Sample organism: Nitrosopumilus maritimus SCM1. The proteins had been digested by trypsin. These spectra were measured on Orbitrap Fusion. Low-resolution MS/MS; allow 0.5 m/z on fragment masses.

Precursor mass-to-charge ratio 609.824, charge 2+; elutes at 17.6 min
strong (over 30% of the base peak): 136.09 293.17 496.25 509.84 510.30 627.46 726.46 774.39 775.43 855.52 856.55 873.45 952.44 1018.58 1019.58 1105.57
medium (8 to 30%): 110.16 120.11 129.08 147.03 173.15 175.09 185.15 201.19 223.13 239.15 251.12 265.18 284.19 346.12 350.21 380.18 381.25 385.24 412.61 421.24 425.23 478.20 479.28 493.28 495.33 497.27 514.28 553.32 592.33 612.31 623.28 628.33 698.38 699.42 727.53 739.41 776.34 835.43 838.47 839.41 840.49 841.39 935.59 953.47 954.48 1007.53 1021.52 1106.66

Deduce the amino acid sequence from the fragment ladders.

The precursor at m/z 609.824, charge 2+, has a neutral mass of 1217.633 Da.

Beginning at water plus a proton (19.018), read the y ions from the C-terminus:
y1 147.03: +128.01 = K/Q
y2 284.19: +137.16 = H
y3 385.24: +101.05 = T
y4 514.28: +129.04 = E
y5 627.46: +113.18 = L/I
y6 726.46: +99.00 = V
y7 855.52: +129.06 = E
y8 1018.58: +163.06 = Y
y9 1105.57: +86.99 = S
Step from the last y ion to MH+: 113.07 = L/I

b ions in order from the N-terminus, measured from a proton (1.007):
b2 201.19: +200.18 = a gap that could be A + E, or L/I + S, or T + V
b4 493.28: +292.09 = a gap that could be E + Y
b5 592.33: +99.05 = V
b(n) 935.59: +343.26 = a stretch that the mass alone does not identify
Remaining mass between the last b ion and MH+ - H2O: 265.04 = a gap that could be H + K/Q

The peptide assignment is LSYEVLETHK, for which the calculated mass is 1217.629 Da. Note that the steps do not separate L from I or K from Q.

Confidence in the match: near certain
Assignments: immonium H at 110.16 | y1-H2O at 129.08 | immonium Y at 136.09 | y1 at 147.03 | a2 at 173.15 | b2 at 201.19 | y2 at 284.19 | y3 at 385.24 | b4 at 493.28 | y4-H2O at 496.25 | y8++ at 509.84 | y4 at 514.28 | y9++ at 553.32 | b5 at 592.33 | y5 at 627.46 | y5 isotope at 628.33 | y6 at 726.46 | y6 isotope at 727.53 | y7-NH3 at 838.47 | y7 at 855.52 | b8 at 935.59 | y8 at 1018.58 | y8 isotope at 1019.58 | y9 at 1105.57 | y9 isotope at 1106.66